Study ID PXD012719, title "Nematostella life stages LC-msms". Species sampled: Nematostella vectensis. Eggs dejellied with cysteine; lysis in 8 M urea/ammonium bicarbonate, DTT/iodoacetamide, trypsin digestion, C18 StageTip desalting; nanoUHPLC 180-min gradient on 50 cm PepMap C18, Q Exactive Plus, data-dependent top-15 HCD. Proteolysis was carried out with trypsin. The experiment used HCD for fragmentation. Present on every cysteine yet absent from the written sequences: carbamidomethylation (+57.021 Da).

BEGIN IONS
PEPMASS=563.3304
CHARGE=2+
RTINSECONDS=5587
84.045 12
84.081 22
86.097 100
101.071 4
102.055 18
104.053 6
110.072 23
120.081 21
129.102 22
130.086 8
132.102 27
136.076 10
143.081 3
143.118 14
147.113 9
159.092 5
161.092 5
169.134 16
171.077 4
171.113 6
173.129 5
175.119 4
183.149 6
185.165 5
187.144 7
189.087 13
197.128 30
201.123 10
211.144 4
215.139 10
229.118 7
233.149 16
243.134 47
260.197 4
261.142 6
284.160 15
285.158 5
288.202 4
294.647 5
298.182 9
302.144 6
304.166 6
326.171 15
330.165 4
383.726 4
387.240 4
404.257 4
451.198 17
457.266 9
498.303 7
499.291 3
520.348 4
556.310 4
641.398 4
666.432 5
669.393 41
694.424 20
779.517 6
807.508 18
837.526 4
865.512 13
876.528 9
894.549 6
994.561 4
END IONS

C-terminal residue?
Residue: leucine or isoleucine (L/I).

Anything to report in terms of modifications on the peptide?
Nope.

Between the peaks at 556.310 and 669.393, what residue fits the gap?
Measured gap 113.083 versus residue mass 113.084: a match to leucine or isoleucine (L/I).

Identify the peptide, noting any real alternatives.
1. KAEVAGLPVEL (prob. 0.99)

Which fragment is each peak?
132.102 (y1), 261.142 (y2), 457.266 (y4), 499.291 (b5), 556.310 (b6), 669.393 (b7), 383.726 (b8(2+)), 865.512 (b9), 994.561 (b10), 243.134 (y2-18), 641.398 (a7), 326.171 (internal PVE), 84.045 (Imm-E-18), 84.081 (Imm-K-17), 86.097 (Imm-L/I), 102.055 (Imm-E)

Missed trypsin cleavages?
Total missed: 1 (after K1).

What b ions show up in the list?
b5, b6, b7, b8, b9 and b10.

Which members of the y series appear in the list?
y1, y2 and y4.